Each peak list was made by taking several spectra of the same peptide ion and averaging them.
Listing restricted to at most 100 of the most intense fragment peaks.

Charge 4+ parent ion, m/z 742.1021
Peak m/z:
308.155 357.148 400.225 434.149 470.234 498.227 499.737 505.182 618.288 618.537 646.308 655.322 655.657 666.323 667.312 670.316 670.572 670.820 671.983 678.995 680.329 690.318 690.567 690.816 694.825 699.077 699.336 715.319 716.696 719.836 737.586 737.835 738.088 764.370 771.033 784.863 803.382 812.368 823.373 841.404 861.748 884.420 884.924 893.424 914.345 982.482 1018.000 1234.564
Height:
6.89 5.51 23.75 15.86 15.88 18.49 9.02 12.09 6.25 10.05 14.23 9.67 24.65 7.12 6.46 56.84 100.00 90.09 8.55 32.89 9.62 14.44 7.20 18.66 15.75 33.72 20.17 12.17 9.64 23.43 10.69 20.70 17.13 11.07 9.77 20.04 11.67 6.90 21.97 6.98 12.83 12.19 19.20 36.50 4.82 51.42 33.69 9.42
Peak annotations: y3 +PQR = 400.225, y5 +EH = 666.323, y6 +H = 803.382, y12++ = 719.836, y15++ +SLE = 884.420, y17++ +PV = 982.482, y17+++ = 655.322, y18++ +A = 1018.000, y18+++ = 678.995, y19+++ +I = 716.696, y21++ +C(+57.02)C(+57.02) = 1234.564, y21+++ = 823.373, y23+++ +PL = 893.424, y23++++ = 670.316, b4 = 498.227, b7-NH3 = 914.345, a3 = 357.148, a4 = 470.234, p-H2O++++ = 737.586, p-NH3++++ = 737.835, internal LC(+57.02)C(+57.02) = 434.149, internal C(+57.02)C(+57.02)IA = 505.182, internal PLC(+57.02)C(+57.02)IA = 715.319, y23++++ isotope = 670.572, y23++++ 2nd isotope = 670.820, p-NH3++++ isotope = 738.088, y15++ isotope = 884.924
Top hit: (+42.01)-MNPLC(+57.02)C(+57.02)IAPVSLEHAADQLHEHPQR
Assignment confidence: good, 90%
Theoretical neutral mass: 2964.3793 Da
Intensity explained: 71%
Stretches of unproven order: M1-N2, P3-L4, P9-V10, S11-E13, H14-L19, E21-H22, P23-R25

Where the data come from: The biological source of the sample is Zea mays. Fragmented using CID.